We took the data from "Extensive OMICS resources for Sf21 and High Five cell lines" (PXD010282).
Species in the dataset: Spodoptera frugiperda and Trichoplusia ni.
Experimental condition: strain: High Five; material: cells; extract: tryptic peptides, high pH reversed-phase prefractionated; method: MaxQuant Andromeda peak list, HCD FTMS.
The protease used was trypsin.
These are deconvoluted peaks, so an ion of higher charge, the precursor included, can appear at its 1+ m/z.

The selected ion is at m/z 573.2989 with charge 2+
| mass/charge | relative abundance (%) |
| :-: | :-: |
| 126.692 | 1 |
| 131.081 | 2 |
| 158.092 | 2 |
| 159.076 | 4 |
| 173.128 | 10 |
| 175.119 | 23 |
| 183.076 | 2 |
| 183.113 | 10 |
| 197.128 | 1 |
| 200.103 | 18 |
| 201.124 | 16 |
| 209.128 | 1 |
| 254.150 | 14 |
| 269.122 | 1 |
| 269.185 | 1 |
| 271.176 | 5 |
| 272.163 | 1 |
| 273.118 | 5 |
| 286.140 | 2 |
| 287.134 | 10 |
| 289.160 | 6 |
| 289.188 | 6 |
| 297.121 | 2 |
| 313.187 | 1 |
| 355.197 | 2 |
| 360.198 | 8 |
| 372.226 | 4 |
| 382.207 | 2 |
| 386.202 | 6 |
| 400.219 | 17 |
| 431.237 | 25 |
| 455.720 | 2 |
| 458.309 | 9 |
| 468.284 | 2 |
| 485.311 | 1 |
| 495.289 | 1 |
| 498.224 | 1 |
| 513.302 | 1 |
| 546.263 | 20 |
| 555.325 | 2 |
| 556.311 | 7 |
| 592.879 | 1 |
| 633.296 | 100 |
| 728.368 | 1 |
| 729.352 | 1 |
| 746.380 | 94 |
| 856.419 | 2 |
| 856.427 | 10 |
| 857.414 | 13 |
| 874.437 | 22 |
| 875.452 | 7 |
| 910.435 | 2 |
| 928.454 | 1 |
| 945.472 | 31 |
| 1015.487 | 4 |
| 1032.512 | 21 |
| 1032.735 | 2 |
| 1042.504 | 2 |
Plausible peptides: {"LSAQLSDAAGGR": 0.99}
Mods: none | Precursor error: -0.4 ppm | Explained intensity: 87% | Cleavages seen: 10 of 11 | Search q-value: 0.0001 | Species: Trichoplusia ni | Stretches of unproven order: none
Fragment annotation: {"int(SA-28)": 131.081, "y1-17": 158.092, "int(SA)": 159.076, "a2": 173.128, "y1": 175.119, "b2-18": 183.113, "int(AQ)": 200.103, "b2": 201.124, "b3-18": 254.150, "int(SAQ-18)": 269.122, "b3": 272.163, "int(SAQ)": 287.134, "y3": 289.160, "int(AQL)": 313.187, "y4": 360.198, "a4": 372.226, "b4-18": 382.207, "b4": 400.219, "y5": 431.237, "a5": 485.311, "b5-18": 495.289, "b5": 513.302, "y6": 546.263, "y7": 633.296, "y8-18": 728.368, "y8-17": 729.352, "y8": 746.380, "y9-18": 856.427, "y9-17": 857.414, "y9": 874.437, "y10-17": 928.454, "y10": 945.472, "y11-17": 1015.487, "y11": 1032.512}